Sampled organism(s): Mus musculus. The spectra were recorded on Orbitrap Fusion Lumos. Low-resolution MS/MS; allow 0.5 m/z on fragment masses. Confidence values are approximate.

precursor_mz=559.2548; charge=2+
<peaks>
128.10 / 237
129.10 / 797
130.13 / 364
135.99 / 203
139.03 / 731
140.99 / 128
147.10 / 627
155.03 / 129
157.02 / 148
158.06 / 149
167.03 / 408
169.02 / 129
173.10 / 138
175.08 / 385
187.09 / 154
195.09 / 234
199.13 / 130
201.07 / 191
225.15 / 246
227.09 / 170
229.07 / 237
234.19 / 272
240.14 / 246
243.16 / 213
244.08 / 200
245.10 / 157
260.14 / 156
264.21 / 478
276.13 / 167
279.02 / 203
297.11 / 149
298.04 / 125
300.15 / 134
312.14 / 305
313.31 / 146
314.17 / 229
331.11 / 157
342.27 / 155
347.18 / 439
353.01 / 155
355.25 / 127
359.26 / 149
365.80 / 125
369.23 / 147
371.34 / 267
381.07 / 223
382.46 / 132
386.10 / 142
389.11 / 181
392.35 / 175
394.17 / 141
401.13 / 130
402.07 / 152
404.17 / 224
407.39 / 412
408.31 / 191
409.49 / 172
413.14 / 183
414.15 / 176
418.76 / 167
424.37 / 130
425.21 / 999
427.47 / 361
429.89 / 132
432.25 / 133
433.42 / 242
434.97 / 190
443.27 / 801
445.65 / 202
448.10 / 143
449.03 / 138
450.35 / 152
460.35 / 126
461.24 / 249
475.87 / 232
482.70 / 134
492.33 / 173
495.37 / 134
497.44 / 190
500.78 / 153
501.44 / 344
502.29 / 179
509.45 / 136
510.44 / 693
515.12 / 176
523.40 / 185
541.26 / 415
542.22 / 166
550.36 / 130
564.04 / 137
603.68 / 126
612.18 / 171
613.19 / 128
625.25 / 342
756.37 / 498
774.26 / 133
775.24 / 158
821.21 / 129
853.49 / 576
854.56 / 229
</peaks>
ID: S[Phospho]PPGGTHGSLK
Confidence: 0.99
Monoisotopic mass: 1116.4965 Da
Error: -1.3 ppm
Explained intensity: 28%
Source protein: Adhesion G protein-coupled receptor L1 (Adgrl1, Q80TR1)
Species: Mus musculus
Residues whose order the peaks leave open: S1-P2, G4-T6
Matched peaks: 129.10 y1-H2O, 510.44 p-H3PO4++, 147.10 y1, 853.49 y9, 756.37 y8, 264.21 b3-H3PO4, 347.18 y3, 541.26 y5, 167.03 b2-H3PO4, 427.47 y9++, 854.56 y9 isotope, 404.17 y4, 243.16 y2-NH3, 542.22 y5 isotope, 260.14 y2, 401.13 b4-H2O, 550.36 p-H2O++